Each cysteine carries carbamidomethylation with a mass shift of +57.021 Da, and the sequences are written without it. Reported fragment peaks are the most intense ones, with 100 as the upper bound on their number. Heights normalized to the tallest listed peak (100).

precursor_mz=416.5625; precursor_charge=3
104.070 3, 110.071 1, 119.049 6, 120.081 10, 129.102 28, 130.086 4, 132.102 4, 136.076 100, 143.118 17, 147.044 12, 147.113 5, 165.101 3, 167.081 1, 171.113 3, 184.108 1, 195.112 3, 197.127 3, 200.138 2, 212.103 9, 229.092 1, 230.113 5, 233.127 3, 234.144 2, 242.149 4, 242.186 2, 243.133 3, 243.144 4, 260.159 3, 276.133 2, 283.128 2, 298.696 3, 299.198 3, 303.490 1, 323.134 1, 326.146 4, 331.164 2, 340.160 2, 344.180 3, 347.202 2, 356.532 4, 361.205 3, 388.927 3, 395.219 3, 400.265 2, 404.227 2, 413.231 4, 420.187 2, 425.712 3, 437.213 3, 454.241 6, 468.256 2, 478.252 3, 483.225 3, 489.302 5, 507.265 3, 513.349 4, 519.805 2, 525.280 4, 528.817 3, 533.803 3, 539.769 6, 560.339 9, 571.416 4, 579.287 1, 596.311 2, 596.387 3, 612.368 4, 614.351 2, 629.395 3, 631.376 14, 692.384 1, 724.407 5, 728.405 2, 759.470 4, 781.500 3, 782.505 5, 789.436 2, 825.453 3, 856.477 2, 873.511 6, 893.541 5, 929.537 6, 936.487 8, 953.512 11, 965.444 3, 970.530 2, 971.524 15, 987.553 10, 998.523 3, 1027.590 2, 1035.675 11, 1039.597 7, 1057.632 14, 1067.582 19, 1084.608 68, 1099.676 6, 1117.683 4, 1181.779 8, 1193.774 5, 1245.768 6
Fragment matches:
- 132.102: y1 +L
- 260.159: y2 +Q
- 361.205: y3 +T
- 489.302: y4 +K
- 560.339: y5 +A
- 631.376: y6 +A
- 759.470: y7 +K
- 873.511: y8 +N
- 987.553: y9 +N
- 1084.608: y10 +P
- 242.149: y2-H2O
- 243.133: y2-NH3
- 344.180: y3-NH3
- 614.351: y6-NH3
- 1067.582: y10-NH3
- 533.803: y10-H2O(2+)
- 233.127: a2
- 184.108: int(PN-CO)
- 200.138: int(KA)
- 212.103: int(PN)
- 229.092: int(NN)
- 230.113: int(TQ)
- 243.144: int(NK)
- 326.146: int(PNN)
- 454.241: int(PNNK)
- 525.280: int(PNNKA)
- 596.311: int(PNNKAA)
- 136.076: imm Y
Possible sequences:
* YPNNKAAKTQL (99%)
Chemical formula: C55H90N16O17
Share of listed intensity explained: 48%
Bonds covered: 10 of 10
From protein: Peptidyl-prolyl cis-trans isomerase FKBP4 (FKBP4, Q02790)
Organism: Homo sapiens
Measured neutral mass: 1246.666 Da

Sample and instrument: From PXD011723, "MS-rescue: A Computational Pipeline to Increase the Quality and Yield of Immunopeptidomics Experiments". The sample was taken from Homo sapiens. Undigested sample; no protease applied. Tandem mass spectra were obtained on Orbitrap Fusion Lumos.